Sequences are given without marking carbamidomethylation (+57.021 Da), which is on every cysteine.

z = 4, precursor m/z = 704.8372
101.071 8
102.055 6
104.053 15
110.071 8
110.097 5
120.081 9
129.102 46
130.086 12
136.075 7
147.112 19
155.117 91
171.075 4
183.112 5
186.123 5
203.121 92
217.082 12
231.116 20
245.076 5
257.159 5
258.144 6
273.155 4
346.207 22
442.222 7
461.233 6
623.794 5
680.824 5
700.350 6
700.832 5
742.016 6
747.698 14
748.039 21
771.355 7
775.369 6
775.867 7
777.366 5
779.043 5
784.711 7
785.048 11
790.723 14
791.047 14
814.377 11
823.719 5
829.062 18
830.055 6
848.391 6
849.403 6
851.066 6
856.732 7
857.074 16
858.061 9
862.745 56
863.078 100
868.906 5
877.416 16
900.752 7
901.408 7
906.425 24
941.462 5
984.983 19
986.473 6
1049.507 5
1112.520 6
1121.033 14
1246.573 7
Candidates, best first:
#1 VMTDESGKSKGFGFVSFERHEDAQK - very high
Modifications: none | Chemical formula: C122H186N34O41S | Calculated monoisotopic mass: 2815.3235 Da | Matched intensity: 68% | Bonds covered: 14 of 24 | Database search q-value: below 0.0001 | Measured neutral mass: 2815.320 Da | Order not fixed by the main ion series: S6-K8, G11-F12, G13-V15, S16-E18, R19-E21, A23-Q24
Fragment ions: 101.071: imm(Q); 102.055: imm(E); 104.053: imm(M); 110.071: imm(H); 120.081: imm(F); 129.102: y1-H2O; 130.086: y1-NH3; 147.112: y1; 186.123: int. GK; 203.121: a2; 217.082: int. TD; 231.116: b2; 245.076: int. DE; 257.159: y2-H2O; 258.144: y2-NH3; 273.155: int. SGK; 346.207: y3; 442.222: y7^2+; 461.233: y4; 623.794: y10^2+; 747.698: y20^3+; 748.039: y20^3+ 13C; 775.369: y13^2+; 775.867: y13^2+ 13C; 777.366: b15-NH3^2+; 790.723: y21^3+; 829.062: y22^3+; 862.745: y23^3+; 863.078: y23^3+ 13C; 868.906: y15-NH3^2+; 877.416: y15^2+; 906.425: y24^3+; 941.462: y16^2+; 984.983: y17^2+; 1246.573: y10

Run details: Species of origin: Homo sapiens. The sample: treatment: untreated. Protein cleavage by trypsin. Acquisition: HCD on Orbitrap Exploris 240.